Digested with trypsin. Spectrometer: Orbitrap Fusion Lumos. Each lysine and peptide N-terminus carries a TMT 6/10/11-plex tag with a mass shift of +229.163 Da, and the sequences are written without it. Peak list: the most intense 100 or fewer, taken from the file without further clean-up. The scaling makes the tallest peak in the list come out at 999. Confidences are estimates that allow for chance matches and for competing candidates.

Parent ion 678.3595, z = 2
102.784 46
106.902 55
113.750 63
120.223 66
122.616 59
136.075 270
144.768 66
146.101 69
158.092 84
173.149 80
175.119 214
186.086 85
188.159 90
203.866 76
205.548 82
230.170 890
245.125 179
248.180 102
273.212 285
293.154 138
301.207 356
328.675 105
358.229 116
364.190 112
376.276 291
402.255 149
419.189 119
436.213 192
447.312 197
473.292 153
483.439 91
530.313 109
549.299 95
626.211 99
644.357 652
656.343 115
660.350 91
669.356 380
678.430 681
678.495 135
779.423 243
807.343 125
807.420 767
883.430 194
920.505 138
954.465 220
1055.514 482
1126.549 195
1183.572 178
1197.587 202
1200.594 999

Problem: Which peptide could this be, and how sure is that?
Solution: ATAGNYISSSR
Conf.: very high, 99%

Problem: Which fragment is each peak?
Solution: 136.075 immonium Y, 158.092 y1-NH3, 175.119 y1, 230.170 cleaved tag, 245.125 y2-NH3, 273.212 a1, 301.207 b1, 402.255 b2, 419.189 y4-NH3, 436.213 y4, 473.292 b3, 530.313 b4, 549.299 y5, 644.357 b5, 669.356 prec-H2O²⁺, 779.423 a6, 807.420 b6, 883.430 y8, 920.505 b7, 954.465 y9, 1055.514 y10

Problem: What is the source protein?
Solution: Proteasome subunit beta type-8 (PSMB8, Q5W416), residues 92 to 102.